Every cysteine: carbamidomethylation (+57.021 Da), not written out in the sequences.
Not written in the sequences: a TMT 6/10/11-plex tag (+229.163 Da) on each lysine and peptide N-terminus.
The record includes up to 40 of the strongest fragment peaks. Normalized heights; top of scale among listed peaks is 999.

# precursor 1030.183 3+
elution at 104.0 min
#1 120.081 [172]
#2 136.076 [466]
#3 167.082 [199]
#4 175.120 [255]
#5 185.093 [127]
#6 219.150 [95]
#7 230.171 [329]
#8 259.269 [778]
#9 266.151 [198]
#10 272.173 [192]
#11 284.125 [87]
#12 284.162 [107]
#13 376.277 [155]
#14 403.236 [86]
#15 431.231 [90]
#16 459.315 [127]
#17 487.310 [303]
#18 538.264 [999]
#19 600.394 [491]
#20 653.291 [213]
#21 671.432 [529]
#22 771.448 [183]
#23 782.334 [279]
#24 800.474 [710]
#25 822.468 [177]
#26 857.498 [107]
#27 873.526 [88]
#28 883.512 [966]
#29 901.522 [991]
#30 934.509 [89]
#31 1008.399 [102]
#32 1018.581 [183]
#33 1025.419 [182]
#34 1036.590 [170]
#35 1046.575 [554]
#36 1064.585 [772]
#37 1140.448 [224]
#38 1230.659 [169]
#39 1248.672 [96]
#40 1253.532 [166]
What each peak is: 175.120 is y1 +R, 538.264 is y4 +SFE, 653.291 is y5 +N[Deamidated], 782.334 is y6 +E, 1025.419 is y8 +QD, 1140.448 is y9 +D, 1253.532 is y10 +L, 487.310 is b3 +SGI, 600.394 is b4 +L, 671.432 is b5 +A, 800.474 is b6 +E, 901.522 is b7 +T, 1064.585 is b8 +Y, 1248.672 is b10 +PS, 1008.399 is y8-NH3, 883.512 is b7-H2O, 1046.575 is b8-H2O, 1230.659 is b10-H2O, 459.315 is a3, 873.526 is a7, 1036.590 is a8, 167.082 is internal-PS-H2O, 185.093 is internal-PS, 266.151 is internal-PSV-H2O, 284.162 is internal-PSV, 431.231 is internal-PSVF, 120.081 is immonium F, 136.076 is immonium Y, 230.171 is tag ion
Best candidate: SGILAETYPSVFVIQLDQDEN[Deamidated]SFER isolated at M+1
Probability correct: 0.85
Mods: deamidation on N21
Matched intensity: 83%
Source protein: Protein Veg (veg, P37466)
Protein's organism: Bacillus subtilis

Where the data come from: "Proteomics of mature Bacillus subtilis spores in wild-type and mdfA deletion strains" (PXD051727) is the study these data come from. Sample species: Bacillus subtilis PY79. Experimental condition: strain: PY79; material: mature spores; extract: high pH reversed-phase peptide fraction; fraction: 3. The digesting enzyme was trypsin. Instrument | Orbitrap Fusion.